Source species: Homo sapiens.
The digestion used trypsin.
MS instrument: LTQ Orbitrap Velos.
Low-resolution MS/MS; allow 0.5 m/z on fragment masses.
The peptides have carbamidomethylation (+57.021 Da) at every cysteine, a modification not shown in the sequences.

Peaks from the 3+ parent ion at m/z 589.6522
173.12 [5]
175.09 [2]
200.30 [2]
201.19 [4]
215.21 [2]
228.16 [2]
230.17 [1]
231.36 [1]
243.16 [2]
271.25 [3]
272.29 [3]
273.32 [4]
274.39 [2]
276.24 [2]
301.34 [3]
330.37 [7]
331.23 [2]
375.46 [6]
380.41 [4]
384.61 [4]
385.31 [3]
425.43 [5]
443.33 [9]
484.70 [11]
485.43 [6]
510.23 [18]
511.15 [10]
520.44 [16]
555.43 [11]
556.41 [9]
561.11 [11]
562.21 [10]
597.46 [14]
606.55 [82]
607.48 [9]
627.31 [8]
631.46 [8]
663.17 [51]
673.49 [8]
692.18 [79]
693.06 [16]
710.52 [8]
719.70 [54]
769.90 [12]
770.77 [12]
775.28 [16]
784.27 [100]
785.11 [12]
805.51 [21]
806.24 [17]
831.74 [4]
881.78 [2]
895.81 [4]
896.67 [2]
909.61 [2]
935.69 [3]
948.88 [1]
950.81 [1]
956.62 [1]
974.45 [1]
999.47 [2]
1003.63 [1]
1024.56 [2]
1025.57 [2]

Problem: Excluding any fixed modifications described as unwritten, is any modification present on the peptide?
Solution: No, there is none to report.

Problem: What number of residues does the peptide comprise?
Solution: The peptide is 17 residues long.

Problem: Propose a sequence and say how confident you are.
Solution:
- SLELIATAAEHSNAAIR (confidence 99%)

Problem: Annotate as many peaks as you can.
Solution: 173.12 is a2, 175.09 is y1, 201.19 is b2, 271.25 is y2-17, 330.37 is b3, 425.43 is b4-18, 443.33 is b4, 484.70 is y9(2+), 520.44 is y10(2+), 597.46 is y12-18(2+), 606.55 is y12(2+), 627.31 is b6, 631.46 is y6, 663.17 is y13(2+), 710.52 is b7-18 or y14-18(2+), 719.70 is y14(2+), 784.27 is y15(2+), 999.47 is b10

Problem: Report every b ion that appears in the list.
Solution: b2, b3, b4, b6 and b10.

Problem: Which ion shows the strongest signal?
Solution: At m/z 784.27: y15(2+), corresponding to the last 15 residues (ELIATAAEHSNAAIR), charge 2+.

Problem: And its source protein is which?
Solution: FYVE, RhoGEF and PH domain-containing protein 1 (FGD1, P98174), residues 547 to 563.